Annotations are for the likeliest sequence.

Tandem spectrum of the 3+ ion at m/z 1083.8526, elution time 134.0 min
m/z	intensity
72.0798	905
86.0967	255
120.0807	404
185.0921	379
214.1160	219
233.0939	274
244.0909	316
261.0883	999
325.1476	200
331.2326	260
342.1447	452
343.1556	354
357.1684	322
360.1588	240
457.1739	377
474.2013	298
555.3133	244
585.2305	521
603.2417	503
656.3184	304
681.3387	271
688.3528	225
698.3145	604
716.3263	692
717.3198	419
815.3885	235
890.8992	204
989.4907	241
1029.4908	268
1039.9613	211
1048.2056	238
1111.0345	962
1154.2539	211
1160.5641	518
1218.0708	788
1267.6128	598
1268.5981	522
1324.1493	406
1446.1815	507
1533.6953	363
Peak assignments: 72.0798 -> imm(V) | 86.0967 -> imm(L/I) | 120.0807 -> imm(F) | 233.0939 -> a2+ | 244.0909 -> int(DQ) | 261.0883 -> b2+ | 331.2326 -> y3+ | 342.1447 -> b3-H2O+ | 360.1588 -> b3+ | 457.1739 -> b4-H2O+ | 474.2013 -> int(MVDQ) | 585.2305 -> b5-H2O+ | 603.2417 -> b5+ | 681.3387 -> y12++ | 698.3145 -> b6-H2O+ | 716.3263 -> b6+ | 815.3885 -> b7+ | 989.4907 -> y18++ | 1029.4908 -> b9+ | 1111.0345 -> y21++ | 1160.5641 -> y22++ | 1218.0708 -> y23++ | 1267.6128 -> y24++ | 1324.1493 -> y25++ | 1533.6953 -> y14+
Top candidate: EMVDQLVDVGADVVFVGDGIDDMAQHYLAK [90%]
Modifications: none
Calculated monoisotopic mass: 3248.5370 Da
Precursor mass error: -0.3 ppm
Backbone bonds with an ion: 11 of 29
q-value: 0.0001
Residues whose order the peaks leave open: E1-M2, D4-Q5, G10-D12, V13-V16, G17-D18, G19-Y27, L28-K30

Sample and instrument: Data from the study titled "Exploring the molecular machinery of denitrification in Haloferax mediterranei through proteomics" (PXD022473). Sample source (organism): Haloferax mediterranei ATCC 33500. The digestion used trypsin. These are CID spectra.